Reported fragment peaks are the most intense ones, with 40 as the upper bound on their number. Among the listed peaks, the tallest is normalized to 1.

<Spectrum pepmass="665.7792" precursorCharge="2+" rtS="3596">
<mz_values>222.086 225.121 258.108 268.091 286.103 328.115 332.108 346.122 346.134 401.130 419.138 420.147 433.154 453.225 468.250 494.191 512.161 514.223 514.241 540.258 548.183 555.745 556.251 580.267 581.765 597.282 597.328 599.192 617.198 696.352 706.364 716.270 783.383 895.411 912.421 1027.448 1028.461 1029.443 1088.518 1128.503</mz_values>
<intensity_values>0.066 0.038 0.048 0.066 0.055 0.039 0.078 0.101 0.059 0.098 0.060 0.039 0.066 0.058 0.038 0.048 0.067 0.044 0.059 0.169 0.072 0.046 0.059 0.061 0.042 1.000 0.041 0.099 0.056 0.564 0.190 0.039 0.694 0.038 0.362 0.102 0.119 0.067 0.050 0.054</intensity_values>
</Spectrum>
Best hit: DSTDESVGSFMR
Certainty: 99%
Other contenders: none in contention
Monoisotopic mass: 1329.5507 Da; Mass error: -5.1 ppm; Intensity explained: 79%; Bond coverage: 8 of 11; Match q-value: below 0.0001; Protein match: Protoporphyrinogen oxidase (hem14, Q10062); Location: 146-157; Observed mass: 1329.544 Da
Peak identities:
597.282 → y5
783.383 → y7
696.352 → y6
912.421 → y8
540.258 → y4
1028.461 → y9 iso1
1027.448 → y9
346.122 → internal-TDE
401.130 → b4-H2O
332.108 → internal-DES
548.183 → b5
433.154 → internal-STDE
419.138 → b4
556.251 → y10-H2O²⁺ iso1
453.225 → y3
617.198 → b6-H2O
286.103 → b3-H2O
1128.503 → y10
555.745 → y10-H2O²⁺
514.223 → y9²⁺
328.115 → internal-TDE-H2O
716.270 → b7-H2O
895.411 → y8-NH3

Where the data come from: The sample was obtained from Schizosaccharomyces pombe 927. Anti-cMyc immunoprecipitation from mitochondria (Mg2+), short SDS-PAGE migration, Coomassie staining, in-gel trypsin digestion; nanoElute C18 Aurora column 100 min gradient, timsTOF Pro PASEF DDA, m/z 100-1700. Sample details: material: mitochondria; extract: anti-cMyc immunoprecipitate. For digestion, trypsin was used. The measurements were made on timsTOF Pro.